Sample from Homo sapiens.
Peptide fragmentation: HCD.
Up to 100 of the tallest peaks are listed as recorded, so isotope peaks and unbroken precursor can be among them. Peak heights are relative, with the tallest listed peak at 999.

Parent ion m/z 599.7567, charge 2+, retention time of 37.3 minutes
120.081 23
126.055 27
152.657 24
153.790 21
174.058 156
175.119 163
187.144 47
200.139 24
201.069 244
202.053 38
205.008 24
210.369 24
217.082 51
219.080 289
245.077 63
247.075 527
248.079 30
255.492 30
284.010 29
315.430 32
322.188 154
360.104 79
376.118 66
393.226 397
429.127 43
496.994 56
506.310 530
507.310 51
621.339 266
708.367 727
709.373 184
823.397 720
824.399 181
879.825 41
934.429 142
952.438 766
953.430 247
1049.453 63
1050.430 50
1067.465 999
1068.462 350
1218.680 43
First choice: MDEDSDIAFR
How sure: 0.99
Modifications: none
Formula: C49H75N13O20S
Calculated monoisotopic mass: 1197.4972 Da
Intensity explained: 86%
Taxon: Homo sapiens
Observed mass: 1197.499 Da
Stretches of unproven order: none
Peak identities:
  120.08 immonium F
  175.12 y1
  217.08 internal-DE-CO
  219.08 a2
  245.08 internal-DE
  247.08 b2
  248.08 b2 iso1
  322.19 y2
  360.10 internal-DED
  376.12 b3
  393.23 y3
  506.31 y4
  507.31 y4 iso1
  621.34 y5
  708.37 y6
  709.37 y6 iso1
  823.40 y7
  824.40 y7 iso1
  934.43 y8-H2O
  952.44 y8
  1049.45 y9-H2O
  1050.43 y9-NH3
  1067.47 y9
  1068.46 y9 iso1